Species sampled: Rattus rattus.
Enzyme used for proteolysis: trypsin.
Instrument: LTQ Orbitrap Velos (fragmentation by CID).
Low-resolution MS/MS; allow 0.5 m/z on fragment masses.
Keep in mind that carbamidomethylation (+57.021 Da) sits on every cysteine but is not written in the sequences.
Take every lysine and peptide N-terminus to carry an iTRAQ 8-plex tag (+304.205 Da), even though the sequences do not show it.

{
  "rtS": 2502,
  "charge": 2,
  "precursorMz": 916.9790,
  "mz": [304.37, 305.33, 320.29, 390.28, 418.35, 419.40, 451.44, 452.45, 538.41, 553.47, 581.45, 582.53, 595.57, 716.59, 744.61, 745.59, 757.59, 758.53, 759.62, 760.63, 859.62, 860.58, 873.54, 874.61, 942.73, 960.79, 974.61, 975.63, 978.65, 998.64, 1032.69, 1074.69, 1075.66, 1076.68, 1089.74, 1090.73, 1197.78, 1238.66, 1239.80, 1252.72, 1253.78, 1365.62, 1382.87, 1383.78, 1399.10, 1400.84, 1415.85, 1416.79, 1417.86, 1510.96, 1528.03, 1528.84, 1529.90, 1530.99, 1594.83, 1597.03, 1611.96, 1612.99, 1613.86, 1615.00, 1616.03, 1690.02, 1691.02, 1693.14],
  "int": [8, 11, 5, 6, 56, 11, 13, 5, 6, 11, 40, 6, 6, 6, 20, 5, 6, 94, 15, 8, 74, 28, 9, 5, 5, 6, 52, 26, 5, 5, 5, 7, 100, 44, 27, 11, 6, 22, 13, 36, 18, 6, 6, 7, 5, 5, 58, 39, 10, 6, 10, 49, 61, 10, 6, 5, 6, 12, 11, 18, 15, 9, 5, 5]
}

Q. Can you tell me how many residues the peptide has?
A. Length: 10 residues.

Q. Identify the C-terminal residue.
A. Lysine, symbol K.

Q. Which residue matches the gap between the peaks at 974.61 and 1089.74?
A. The residue matching the gap of 115.13 is aspartate (D), residue mass 115.03.

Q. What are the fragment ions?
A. b6 1075.66; y4 758.53; b4 859.62; y9 1415.85; b1 418.35; y6 974.61; b6 13C 1076.68; b2 581.45; y9 13C 1416.79; y8 1252.72; b4 13C 860.58; y7 1089.74; y6 13C 975.63; b7 1238.66; b3 744.61; y8 13C 1253.78; y4 13C 759.62; b7 13C 1239.80; y1 451.44; y7 13C 1090.73; b1 13C 419.40; a2 553.47; y5 873.54; b9 13C 1383.78; a1 390.28; a3 716.59; b9 1382.87; y3 595.57; b5 960.79; y2 538.41; b2 13C 582.53; b3 13C 745.59; y5 13C 874.61; y1 13C 452.45; b5-H2O 942.73

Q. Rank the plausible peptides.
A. LYYDTDYGSK
Probability correct: 99%
Lower-ranked matches: none found

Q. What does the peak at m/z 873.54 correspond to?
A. m/z 873.54 is y5: the last 5 residues (DYGSK), charge 1+.

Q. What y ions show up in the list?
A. y1, y2, y3, y4, y5, y6, y7, y8 and y9.